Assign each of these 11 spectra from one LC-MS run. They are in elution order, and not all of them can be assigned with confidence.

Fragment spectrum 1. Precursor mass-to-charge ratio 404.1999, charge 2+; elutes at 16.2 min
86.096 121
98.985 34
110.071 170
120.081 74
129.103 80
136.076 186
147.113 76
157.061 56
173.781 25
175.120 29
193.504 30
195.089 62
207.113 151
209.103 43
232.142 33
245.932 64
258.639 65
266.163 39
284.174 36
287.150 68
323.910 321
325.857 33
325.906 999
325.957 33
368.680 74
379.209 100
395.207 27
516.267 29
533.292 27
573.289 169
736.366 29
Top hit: no reliable match
Observed mass: 806.385 Da

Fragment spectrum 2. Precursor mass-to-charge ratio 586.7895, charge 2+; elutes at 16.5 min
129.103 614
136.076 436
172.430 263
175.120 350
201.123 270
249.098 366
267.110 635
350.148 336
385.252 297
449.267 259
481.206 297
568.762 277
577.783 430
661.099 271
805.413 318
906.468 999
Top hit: EHTYQEPLR
Confidence: probable, 90%
Formula: C51H77N15O17; Precursor error: +1.9 ppm; Observed mass: 1171.564 Da
Peak labels:
175.120,y1
385.252,y3
805.413,y6
906.468,y7
267.110,b2
249.098,b2-H2O
350.148,b3-H2O
577.783,prec-H2O^2
136.076,imm(Y)

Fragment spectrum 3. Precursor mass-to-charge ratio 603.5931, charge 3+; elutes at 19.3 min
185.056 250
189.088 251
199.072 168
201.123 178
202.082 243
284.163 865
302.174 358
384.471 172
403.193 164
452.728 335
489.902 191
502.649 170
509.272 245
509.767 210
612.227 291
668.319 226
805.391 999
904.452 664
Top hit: not identified
Observed mass: 1807.757 Da

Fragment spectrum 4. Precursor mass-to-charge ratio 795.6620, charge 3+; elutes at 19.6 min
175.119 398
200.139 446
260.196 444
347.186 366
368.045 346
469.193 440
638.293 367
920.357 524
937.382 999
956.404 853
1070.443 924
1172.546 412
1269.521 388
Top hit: NIHNNNDDYNTNC(+57.02)DEEYIK
Confidence: possible, 60%
Observed mass: 2383.964 Da
Peak labels:
260.196,y2
956.404,y7
1070.443,y8
937.382,b8
469.193,b8^2
347.186,b3-H2O
920.357,b8-NH3
200.139,a2

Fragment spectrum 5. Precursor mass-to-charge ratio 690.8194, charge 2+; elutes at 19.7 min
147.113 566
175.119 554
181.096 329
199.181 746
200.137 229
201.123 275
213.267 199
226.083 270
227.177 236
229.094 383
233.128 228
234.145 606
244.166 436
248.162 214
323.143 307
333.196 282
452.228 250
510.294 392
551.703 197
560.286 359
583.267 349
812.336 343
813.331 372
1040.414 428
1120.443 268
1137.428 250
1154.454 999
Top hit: ILNNNNDMNYR
Confidence: probable, 90%
Formula: C56H89N19O20S; Precursor error: -0.7 ppm; Observed mass: 1379.624 Da
Peak labels:
175.119,y1
452.228,y3
583.267,y4
812.336,y6
1040.414,y8
1154.454,y9
227.177,b2
1137.428,y9-NH3
199.181,a2
229.094,int(NN)

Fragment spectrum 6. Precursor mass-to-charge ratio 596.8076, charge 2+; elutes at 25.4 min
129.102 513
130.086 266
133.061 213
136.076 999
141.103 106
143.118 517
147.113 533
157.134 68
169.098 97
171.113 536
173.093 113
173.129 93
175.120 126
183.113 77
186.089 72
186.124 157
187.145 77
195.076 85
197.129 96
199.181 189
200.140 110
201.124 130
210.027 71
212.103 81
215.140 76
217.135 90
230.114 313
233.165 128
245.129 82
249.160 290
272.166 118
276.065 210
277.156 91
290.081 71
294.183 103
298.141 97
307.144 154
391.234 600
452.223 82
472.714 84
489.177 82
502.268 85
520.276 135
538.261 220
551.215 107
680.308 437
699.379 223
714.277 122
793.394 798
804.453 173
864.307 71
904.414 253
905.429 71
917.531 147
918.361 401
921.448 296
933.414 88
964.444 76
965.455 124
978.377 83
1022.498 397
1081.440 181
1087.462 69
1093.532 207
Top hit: not identified
Observed mass: 1191.601 Da

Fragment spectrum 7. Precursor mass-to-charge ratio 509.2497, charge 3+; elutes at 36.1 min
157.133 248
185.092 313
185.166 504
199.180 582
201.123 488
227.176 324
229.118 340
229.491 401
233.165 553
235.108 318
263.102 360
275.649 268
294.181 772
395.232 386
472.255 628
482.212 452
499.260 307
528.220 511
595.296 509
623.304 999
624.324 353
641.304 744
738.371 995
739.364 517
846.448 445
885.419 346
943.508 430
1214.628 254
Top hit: EFHNIFDIDTFK
Confidence: probable, 90%
Formula: C72H100N16O21; Precursor error: +1.6 ppm; Observed mass: 1524.727 Da
Peak labels:
294.181,y2
395.232,y3
738.371,y6
885.419,y7
528.220,b4
641.304,b5
623.304,b5-H2O

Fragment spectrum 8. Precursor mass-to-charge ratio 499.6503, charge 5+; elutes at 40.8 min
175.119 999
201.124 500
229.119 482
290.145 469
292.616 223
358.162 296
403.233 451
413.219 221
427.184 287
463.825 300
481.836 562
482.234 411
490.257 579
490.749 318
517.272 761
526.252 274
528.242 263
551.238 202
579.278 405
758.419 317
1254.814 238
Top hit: no reliable match
Observed mass: 2493.215 Da

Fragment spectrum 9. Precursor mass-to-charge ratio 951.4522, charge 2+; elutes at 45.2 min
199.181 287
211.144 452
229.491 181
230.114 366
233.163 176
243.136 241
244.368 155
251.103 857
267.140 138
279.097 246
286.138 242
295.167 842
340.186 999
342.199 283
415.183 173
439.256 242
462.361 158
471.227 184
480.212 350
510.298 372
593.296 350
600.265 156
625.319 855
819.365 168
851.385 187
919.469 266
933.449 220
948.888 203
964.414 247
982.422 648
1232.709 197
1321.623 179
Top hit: no peptide assigned
Observed mass: 1900.890 Da

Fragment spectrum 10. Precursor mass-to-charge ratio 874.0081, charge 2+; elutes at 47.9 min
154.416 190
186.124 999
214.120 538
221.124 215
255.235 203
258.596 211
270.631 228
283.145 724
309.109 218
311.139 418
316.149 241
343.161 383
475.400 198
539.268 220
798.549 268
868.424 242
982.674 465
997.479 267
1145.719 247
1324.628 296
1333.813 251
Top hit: no reliable match
Observed mass: 1746.002 Da

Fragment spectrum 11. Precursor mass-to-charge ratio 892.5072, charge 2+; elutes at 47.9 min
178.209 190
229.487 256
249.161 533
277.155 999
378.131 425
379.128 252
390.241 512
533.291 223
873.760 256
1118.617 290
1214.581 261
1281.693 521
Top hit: IYILYFENLIQNIK
Confidence: probable, 90%
Formula: C87H134N18O22; Precursor error: +4.4 ppm; Observed mass: 1783.000 Da
Peak labels:
1118.617,y9
1281.693,y10
277.155,b2
390.241,b3
249.161,a2

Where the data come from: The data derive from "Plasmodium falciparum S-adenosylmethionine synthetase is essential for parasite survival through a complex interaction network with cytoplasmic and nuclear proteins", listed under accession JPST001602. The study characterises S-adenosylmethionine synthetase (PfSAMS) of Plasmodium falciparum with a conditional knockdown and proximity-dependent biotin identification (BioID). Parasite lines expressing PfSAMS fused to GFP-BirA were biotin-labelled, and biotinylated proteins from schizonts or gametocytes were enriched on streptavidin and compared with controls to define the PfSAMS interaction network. The sample: organism: Plasmodium falciparum; strain: NF54; extract: streptavidin pull-down of biotinylated proteins; method: nanoLC-MS/MS Orbitrap Exploris 480 DDA positive mode. The protease used was trypsin. The peptide ions were fragmented by HCD.